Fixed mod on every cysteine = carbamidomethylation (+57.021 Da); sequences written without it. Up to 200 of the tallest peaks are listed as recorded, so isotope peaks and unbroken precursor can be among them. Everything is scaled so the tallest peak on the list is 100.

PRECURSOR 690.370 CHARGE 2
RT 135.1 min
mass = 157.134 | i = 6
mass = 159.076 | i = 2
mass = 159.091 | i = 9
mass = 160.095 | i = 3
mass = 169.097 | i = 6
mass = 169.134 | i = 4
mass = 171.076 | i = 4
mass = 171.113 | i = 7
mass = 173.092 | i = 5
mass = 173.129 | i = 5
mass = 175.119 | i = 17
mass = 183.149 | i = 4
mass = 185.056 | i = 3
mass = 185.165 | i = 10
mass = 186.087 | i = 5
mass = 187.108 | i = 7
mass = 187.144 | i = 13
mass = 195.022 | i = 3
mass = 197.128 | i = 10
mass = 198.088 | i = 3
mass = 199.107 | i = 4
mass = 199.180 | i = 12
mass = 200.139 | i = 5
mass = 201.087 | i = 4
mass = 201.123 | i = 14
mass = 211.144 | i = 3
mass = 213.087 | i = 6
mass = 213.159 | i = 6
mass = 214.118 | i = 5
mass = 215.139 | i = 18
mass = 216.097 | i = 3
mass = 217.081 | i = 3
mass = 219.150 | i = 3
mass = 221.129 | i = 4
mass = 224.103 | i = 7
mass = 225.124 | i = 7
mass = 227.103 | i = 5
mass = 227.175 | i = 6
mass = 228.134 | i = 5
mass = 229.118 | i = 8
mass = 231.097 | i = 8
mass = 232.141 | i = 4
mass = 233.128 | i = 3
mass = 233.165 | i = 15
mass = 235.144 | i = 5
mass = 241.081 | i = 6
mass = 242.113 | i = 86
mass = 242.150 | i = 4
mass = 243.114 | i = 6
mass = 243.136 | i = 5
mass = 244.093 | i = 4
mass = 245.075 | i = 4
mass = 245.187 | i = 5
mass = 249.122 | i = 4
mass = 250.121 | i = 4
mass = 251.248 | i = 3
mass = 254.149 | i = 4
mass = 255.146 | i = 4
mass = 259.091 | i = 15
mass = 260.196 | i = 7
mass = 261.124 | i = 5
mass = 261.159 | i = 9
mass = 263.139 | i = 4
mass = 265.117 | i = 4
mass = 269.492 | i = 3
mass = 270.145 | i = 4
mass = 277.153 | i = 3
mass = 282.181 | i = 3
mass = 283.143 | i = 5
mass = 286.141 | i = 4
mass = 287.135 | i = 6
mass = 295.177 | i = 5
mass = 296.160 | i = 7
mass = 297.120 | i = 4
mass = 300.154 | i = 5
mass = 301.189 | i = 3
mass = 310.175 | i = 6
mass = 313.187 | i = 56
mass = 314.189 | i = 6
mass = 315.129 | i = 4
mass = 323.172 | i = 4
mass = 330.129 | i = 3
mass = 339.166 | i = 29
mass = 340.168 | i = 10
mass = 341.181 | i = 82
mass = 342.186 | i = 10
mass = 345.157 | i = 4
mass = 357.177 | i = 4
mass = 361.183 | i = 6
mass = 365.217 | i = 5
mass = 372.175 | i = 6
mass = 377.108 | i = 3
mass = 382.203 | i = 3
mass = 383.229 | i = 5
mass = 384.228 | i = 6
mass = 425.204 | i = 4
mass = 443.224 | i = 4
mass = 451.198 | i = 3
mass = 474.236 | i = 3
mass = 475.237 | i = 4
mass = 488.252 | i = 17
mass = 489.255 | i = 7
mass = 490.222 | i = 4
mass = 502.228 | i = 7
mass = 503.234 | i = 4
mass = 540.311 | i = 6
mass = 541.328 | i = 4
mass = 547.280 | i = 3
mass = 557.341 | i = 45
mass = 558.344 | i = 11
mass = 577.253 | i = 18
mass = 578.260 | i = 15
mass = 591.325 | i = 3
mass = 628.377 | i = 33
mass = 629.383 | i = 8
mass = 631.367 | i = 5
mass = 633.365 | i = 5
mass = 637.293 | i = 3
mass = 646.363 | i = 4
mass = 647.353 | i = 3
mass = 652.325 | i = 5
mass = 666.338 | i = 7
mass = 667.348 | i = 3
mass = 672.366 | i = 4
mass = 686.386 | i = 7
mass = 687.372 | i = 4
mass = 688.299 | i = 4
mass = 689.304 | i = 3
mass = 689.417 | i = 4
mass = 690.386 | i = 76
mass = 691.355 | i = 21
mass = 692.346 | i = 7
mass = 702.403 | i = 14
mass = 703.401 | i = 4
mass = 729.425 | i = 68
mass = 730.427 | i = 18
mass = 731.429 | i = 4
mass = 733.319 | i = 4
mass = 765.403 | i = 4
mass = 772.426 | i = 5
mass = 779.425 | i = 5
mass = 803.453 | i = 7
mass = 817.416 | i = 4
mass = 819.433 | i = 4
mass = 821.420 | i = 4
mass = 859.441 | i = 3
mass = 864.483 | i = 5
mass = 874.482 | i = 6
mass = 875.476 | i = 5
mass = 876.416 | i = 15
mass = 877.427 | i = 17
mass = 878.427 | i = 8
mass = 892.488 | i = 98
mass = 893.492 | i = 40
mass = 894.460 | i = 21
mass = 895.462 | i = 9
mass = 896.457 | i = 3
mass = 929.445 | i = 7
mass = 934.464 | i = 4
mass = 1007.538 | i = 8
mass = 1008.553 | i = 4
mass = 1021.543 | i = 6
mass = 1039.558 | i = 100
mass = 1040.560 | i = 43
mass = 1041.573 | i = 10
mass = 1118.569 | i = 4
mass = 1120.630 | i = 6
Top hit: [+27.9949]-VNVFYTAPTAIR (prob. 90%)
PTMs: formylation on the N-terminus | Elemental formula: C64H98N16O18 | Theoretical neutral mass: 1378.7245 Da | Intensity explained: 49% | Cleavages seen: 7 of 11 | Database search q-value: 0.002 | Protein: Propionate--CoA ligase (acs, O67872)
Ion assignments: 169.097 is AP internal | 171.113 is PT-28 internal | 173.092 is TA internal | 175.119 is y1 | 199.107 is PT internal | 214.118 is a2 | 224.103 is b2-18 | 242.113 is b2 | 243.114 is b2 13C | 265.117 is YT internal | 270.145 is TAP internal | 313.187 is a3 | 314.189 is a3 13C | 323.172 is b3-18 | 341.181 is b3 | 342.186 is b3 13C | 365.217 is y7^2 | 383.229 is PTAI internal | 488.252 is b4 | 489.255 is b4 13C | 540.311 is y5-17 | 557.341 is y5 | 558.344 is y5 13C | 628.377 is y6 | 629.383 is y6 13C | 729.425 is y7 | 730.427 is y7 13C | 731.429 is y7 13C2 | 874.482 is y8-18 | 892.488 is y8 | 893.492 is y8 13C | 1021.543 is y9-18 | 1039.558 is y9 | 1040.560 is y9 13C | 1041.573 is y9 13C2

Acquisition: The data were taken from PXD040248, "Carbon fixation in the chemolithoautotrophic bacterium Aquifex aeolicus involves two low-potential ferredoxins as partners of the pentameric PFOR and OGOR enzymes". The sample is from Aquifex aeolicus. Experimental condition: strain: VF5; material: cells; medium: SME mineral medium with thiosulfate under H2/CO2; time: late exponential phase; extract: total protein extract (5% SDS), S-Trap digestion. Digestion enzyme: trypsin. Fragmentation: HCD; instrument: Q Exactive.